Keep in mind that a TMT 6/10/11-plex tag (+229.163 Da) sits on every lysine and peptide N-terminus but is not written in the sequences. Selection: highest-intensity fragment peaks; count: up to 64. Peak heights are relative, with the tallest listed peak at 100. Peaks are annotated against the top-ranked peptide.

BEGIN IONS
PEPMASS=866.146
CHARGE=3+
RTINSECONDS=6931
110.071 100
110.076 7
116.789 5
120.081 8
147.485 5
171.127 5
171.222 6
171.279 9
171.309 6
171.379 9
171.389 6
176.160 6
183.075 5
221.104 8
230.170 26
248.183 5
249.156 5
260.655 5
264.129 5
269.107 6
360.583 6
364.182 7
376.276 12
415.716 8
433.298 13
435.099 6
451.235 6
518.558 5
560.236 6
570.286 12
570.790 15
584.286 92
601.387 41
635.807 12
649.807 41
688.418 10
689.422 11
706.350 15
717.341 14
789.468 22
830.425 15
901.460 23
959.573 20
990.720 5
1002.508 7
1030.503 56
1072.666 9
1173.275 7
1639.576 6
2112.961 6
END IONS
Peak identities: 376.276 -> y(1), 433.298 -> y(2), 601.387 -> y(4), 688.418 -> y(5), 789.468 -> y(6), 959.573 -> y(8), 1072.666 -> y(9), 717.341 -> b(4), 830.425 -> b(5), 901.460 -> b(6), 1030.503 -> b(7), 584.286 -> b(8)++, 649.807 -> b(9)++, 706.350 -> b(10)++, 1002.508 -> a(7), 269.107 -> internal HM, 110.071 -> imm. H, 230.170 -> intact tag
What it could be: {"DEGWLAEHMLILGITSPAGK": "99%"}
Elemental formula: C112[13C]8H192N26[15N]2O33S
Intensity explained: 70%
Backbone bonds with an ion: 14 of 19

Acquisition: The sample was sourced from Homo sapiens. Digestion: trypsin. The spectra come from LTQ Orbitrap, and fragmentation was by HCD.